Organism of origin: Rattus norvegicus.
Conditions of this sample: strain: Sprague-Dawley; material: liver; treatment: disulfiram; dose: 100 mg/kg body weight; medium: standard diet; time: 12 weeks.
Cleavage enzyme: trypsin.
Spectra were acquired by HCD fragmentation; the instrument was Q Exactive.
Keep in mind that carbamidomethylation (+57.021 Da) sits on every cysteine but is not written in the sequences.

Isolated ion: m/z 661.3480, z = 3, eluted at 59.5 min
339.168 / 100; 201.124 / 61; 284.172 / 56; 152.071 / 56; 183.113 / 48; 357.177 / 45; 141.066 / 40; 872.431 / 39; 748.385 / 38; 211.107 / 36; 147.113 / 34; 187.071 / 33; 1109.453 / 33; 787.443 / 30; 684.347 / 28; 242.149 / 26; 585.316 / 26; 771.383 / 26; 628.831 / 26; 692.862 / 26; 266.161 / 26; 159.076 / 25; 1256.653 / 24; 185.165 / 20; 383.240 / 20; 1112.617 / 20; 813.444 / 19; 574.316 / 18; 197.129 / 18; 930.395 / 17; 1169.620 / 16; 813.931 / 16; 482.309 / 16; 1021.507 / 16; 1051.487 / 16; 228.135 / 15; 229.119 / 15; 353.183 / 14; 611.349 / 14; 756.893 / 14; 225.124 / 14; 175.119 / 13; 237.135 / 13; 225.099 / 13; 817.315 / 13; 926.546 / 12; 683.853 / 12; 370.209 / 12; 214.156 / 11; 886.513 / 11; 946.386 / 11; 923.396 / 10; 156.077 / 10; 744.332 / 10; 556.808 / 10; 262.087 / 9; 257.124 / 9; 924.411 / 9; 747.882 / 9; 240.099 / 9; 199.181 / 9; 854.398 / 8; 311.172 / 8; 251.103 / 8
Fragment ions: 147.113 y(1) +K | 574.316 y(6) | 787.443 y(8) +GR | 886.513 y(9) +V | 1112.617 y(11) +PE | 556.808 y(11)^2+ | 1169.620 y(12) +G | 585.316 y(12)^2+ | 1256.653 y(13) +S | 628.831 y(13)^2+ | 692.862 y(14)^2+ +Q | 756.893 y(15)^2+ +Q | 813.444 y(16)^2+ +L | 229.119 b(2) +EV | 357.177 b(3) +Q | 683.853 y(14)-H2O^2+ | 684.347 y(14)-NH3^2+ | 747.882 y(15)-H2O^2+ | 748.385 y(15)-NH3^2+ | 211.107 b(2)-H2O | 339.168 b(3)-H2O | 201.124 a(2) | 214.156 QL-CO internal | 228.135 VQ internal | 242.149 QL internal | 257.124 QQ internal | 370.209 QLQ internal
Candidate peptides:
  EVQLQQSGPEVGRPGSSVK - firm, 99%
Modifications: none
Molecular formula: C83H140N26O30
Calculated monoisotopic mass: 1981.0229 Da
Mass error: -0.4 ppm
Explained intensity: 49%
Precursor neutral mass: 1981.022 Da
Order taken from the database: E1-V2, P9-E10, G12-R13, P14-V18